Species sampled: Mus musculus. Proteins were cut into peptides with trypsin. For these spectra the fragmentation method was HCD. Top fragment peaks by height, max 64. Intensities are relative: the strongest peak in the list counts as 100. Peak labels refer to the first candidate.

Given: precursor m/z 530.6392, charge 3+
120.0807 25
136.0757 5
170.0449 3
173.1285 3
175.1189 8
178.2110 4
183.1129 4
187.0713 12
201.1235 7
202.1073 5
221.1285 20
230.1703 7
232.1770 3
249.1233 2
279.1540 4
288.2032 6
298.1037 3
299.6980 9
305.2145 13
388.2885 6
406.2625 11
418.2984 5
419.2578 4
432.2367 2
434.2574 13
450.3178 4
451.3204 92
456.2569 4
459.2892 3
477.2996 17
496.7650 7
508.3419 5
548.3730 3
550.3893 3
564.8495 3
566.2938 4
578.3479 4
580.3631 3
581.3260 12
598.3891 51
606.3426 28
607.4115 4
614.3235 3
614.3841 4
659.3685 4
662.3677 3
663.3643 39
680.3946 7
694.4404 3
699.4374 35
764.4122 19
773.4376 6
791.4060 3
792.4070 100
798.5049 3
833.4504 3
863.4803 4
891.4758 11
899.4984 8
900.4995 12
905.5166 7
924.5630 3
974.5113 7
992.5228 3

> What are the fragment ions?
y1 = 451.32, y2 = 598.39, y2^2+ = 299.70, y3 = 699.44, y4 = 798.50, b1 = 406.26, b2 = 477.30, b3 = 606.34, b4 = 663.36, b5 = 792.41, b6 = 891.48, b7 = 992.52, b2-H2O = 459.29, b7-H2O = 974.51, a3 = 578.35, a5 = 764.41, a6 = 863.48, int VT-CO = 173.13, int VT-H2O = 183.11, int EG = 187.07, int VT = 201.12, int TF-CO = 221.13, int TF = 249.12, imm F = 120.08, cleaved tag = 305.21

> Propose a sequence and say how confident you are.
1. [+304.2071]-TAEGEVTFK[+304.2071] (prob. 0.99)

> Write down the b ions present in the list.
b1, b2, b3, b4, b5, b6 and b7.